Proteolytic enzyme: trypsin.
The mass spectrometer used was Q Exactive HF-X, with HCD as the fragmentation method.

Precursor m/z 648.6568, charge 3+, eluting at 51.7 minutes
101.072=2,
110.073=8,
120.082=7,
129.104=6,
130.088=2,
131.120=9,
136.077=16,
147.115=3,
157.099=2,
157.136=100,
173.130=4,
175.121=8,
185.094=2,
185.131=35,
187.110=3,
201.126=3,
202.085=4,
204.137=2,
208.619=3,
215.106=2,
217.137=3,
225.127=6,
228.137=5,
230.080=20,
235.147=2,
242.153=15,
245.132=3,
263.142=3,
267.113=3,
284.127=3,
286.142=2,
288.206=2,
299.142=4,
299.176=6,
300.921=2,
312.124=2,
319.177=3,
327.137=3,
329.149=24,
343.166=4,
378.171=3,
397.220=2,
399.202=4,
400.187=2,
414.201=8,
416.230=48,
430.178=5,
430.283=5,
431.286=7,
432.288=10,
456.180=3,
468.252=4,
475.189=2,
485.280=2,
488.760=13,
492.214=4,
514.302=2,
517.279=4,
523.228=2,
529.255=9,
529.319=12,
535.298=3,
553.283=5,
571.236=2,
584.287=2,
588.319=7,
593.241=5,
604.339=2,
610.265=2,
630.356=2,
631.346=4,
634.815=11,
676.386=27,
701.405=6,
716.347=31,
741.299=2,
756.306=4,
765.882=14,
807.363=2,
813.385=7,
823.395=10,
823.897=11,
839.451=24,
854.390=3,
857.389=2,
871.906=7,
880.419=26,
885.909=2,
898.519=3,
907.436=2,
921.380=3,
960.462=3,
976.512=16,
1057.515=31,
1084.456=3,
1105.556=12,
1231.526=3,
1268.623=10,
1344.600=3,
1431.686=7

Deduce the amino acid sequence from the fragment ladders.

The precursor has m/z 648.6568 and charge 3+, which gives a neutral mass of 1942.949 Da.

y ladder as read from the C-terminus, with water plus a proton (19.018) as the base:
y1 175.121: +156.103 = R
y3 319.177: +144.056 = a mass that would fit G + S
y4 416.230: +97.053 = P
y5 529.319: +113.089 = L/I
y6 676.386: +147.067 = F
y7 839.451: +163.065 = Y
y8 976.512: +137.061 = H
y9 1105.556: +129.044 = E
y10 1268.623: +163.067 = Y
y11 1431.686: +163.063 = Y
Step from the last y ion to MH+: 512.27 = a gap, left open

b series from the N-terminal end, starting value H+ (1.007):
b2 185.131: +184.124 = a mass that would fit A + L/I
b3 299.176: +114.045 = N
b4 414.201: +115.025 = D

Between the cleavages of b 414.201 and y 1431.686, by the precursor mass: 99.08 = V

These singly charged ions give only part of the sequence: [gap 184.124]NDVYYEHYFLP[gap 144.056]R. Each L may be isoleucine.

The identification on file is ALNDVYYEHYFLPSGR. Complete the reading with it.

184.124: AL, 184.121 by calculation
144.056: SG, 144.053 by calculation
Peptide mass: 1942.921 Da (calculated).

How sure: 99%
Identified fragments:
  175.12 y1 +R
  319.18 y3 +SG
  416.23 y4 +P
  208.62 y4++
  529.32 y5 +L
  676.39 y6 +F
  839.45 y7 +Y
  976.51 y8 +H
  488.76 y8++
  1105.56 y9 +E
  553.28 y9++
  1268.62 y10 +Y
  634.82 y10++
  1431.69 y11 +Y
  716.35 y11++
  765.88 y12++ +V
  823.40 y13++ +D
  880.42 y14++ +N
  185.13 b2 +AL
  299.18 b3 +N
  414.20 b4 +D
  399.20 y4-NH3
  871.91 y14-NH3++
  157.14 a2
  157.10 int PS-CO
  185.09 int PS
  187.11 int DV-CO
  202.09 int ND-CO
  215.11 int DV
  228.14 int LN
  230.08 int ND
  235.15 int VY-CO
  263.14 int VY
  267.11 int EH
  299.14 int YY-CO
  327.14 int YY
  329.15 int NDV
  343.17 int LND
  378.17 int DVY
  430.18 int YEH
  456.18 int YYE
  492.21 int NDVY
  593.24 int YYEH
  110.07 Imm-H
  120.08 Imm-F
  136.08 Imm-Y
  823.90 y13++ isotope